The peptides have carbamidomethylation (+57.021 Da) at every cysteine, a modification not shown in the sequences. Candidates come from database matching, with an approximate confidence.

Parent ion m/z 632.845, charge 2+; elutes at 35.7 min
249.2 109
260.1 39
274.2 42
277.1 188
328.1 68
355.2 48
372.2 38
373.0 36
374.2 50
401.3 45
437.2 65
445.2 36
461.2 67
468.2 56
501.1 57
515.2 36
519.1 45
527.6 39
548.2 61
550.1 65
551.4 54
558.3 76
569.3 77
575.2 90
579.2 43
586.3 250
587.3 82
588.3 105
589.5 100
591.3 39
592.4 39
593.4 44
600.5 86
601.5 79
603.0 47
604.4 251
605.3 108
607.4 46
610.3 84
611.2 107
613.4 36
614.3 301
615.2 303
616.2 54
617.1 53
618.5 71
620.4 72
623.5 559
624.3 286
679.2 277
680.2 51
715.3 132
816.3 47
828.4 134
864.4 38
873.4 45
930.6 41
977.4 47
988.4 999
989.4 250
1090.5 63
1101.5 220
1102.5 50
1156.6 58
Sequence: (+26)-HICLEGQLIR, probability 0.80 / another sequence or form, probability 0.20
Peak assignments: 988.4 y8 | 623.5 precursor-H2O++ | 679.2 b5 | 989.4 y8 isotope | 586.3 y5 | 1101.5 y9 | 277.1 b2 | 828.4 y7 | 715.3 y6 | 249.2 a2 | 587.3 y5 isotope | 569.3 y5-NH3 | 550.1 b4 | 437.2 b3 | 1090.5 b9 | 680.2 b5 isotope | 1102.5 y9 isotope | 977.4 b8 | 401.3 y3 | 864.4 b7

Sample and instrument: The instrument was Orbitrap Fusion ETD, and the fragmentation method was CID. The fragment scans are low resolution (about ±0.5 m/z). The peptides are synthetic standards.